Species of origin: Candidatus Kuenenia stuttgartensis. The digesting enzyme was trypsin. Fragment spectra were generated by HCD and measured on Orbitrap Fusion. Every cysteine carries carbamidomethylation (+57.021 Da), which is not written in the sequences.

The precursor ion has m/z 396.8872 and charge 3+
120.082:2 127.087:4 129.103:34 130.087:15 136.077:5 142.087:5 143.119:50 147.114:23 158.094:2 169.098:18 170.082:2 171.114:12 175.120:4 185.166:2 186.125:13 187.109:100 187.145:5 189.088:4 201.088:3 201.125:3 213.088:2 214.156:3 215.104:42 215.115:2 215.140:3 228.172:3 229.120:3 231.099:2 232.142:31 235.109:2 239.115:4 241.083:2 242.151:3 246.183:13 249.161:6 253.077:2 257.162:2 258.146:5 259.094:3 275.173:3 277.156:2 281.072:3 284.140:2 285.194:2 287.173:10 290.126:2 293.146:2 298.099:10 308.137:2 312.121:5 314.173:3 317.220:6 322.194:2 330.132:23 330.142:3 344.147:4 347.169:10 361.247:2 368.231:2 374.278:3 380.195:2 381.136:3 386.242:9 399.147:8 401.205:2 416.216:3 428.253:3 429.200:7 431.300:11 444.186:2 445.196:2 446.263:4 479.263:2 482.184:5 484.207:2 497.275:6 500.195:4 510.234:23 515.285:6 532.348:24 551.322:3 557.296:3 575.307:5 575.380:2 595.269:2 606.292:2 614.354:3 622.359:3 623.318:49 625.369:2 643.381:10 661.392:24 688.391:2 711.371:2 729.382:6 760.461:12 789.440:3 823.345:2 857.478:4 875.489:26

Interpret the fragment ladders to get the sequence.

Precursor record: m/z 396.8872 | charge 3+ | neutral mass 1187.640 Da.

Start at 19.018 (water plus a proton) and follow the y series from the C-terminus:
y1 147.114: +128.096 = K
y2 246.183: +99.069 = V
y3 374.278: +128.095 = K
y4 431.300: +57.022 = G
y5 532.348: +101.048 = T
y6 661.392: +129.044 = E
y7 760.461: +99.069 = V
y8 875.489: +115.028 = D
MH+ exceeds the last y ion by 313.16, corresponding to residues left unassigned

b fragments, read from the N-terminus, starting with one proton (1.007):
b2 215.104: +214.097 = possibly D + V
b3 314.173: +99.069 = V
b4 429.200: +115.027 = D

So far the sequence reads (214.097 Da)VDVETGKVK, with masses in place of the unread parts.

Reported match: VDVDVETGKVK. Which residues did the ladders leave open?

VD weighs 214.095, for the gap of 214.097.
Calculated mass 1187.640 Da; observed 1187.640 Da.

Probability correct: 99%
Peak annotations:
y1-H2O	129.103
y1-NH3	130.087
y1	147.114
a2	187.109
b2	215.104
y2-H2O	228.172
y2	246.183
int. GKV	285.194
int. TGK	287.173
b3	314.173
y6-H2O++	322.194
int. DVD	330.132
int. DVE	344.147
y3	374.278
int. TGKV	386.242
a4	401.205
int. ETGK	416.216
b4	429.200
y4	431.300
int. DVET	445.196
y5	532.348
y6-H2O	643.381
y6	661.392
y7	760.461
y8-H2O	857.478
y8	875.489